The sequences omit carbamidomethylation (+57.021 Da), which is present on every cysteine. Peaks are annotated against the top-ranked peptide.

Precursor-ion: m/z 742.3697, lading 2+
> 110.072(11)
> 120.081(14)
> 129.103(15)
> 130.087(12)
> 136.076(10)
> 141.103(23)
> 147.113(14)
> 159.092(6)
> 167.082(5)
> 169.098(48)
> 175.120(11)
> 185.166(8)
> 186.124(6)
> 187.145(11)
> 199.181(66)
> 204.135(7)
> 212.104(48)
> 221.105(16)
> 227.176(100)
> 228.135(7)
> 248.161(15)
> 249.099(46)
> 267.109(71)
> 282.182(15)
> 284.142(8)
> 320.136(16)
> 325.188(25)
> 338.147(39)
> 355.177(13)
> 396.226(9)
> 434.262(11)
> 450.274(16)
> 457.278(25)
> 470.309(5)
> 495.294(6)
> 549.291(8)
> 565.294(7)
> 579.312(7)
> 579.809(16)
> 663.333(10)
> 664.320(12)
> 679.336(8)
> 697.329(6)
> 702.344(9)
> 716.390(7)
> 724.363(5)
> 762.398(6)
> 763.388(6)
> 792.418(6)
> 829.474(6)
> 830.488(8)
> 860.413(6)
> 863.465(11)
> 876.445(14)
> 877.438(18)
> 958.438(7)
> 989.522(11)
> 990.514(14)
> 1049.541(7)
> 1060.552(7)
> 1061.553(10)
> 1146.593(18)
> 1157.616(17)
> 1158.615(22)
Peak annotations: 110.072 = immonium H | 120.081 = immonium F | 129.103 = y1-H2O+ | 130.087 = y1-NH3+ | 147.113 = y1+ | 159.092 = immonium W | 249.099 = b2-H2O+ | 267.109 = b2+ | 320.136 = b3-H2O+ | 338.147 = b3+ | 355.177 = int. APW | 450.274 = y4+ | 565.294 = y5+ | 679.336 = y6+ | 697.329 = int. PWALND | 792.418 = y7+ | 863.465 = y8+ | 1049.541 = y9+ | 1146.593 = y10+
Best candidate: EHAPWALNDFGVK
Confidence: 0.98
Modified residues: none; Calculated monoisotopic mass: 1482.7256 Da; Bonds covered: 9 of 12; Organism: Neurospora crassa; Observed mass: 1482.725 Da

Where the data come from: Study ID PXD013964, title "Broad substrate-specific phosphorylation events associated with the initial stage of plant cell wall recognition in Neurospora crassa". In terms of species, the sample is from Neurospora crassa. Recorded for this sample: strain: FGSC 2489; genotype: wild type; medium: Vogel's salts, pre-grown on 2% sucrose; treatment: D-xylose; dose: 2 mM; time: 2 minute. The digestion used trypsin. MS used: Q Exactive.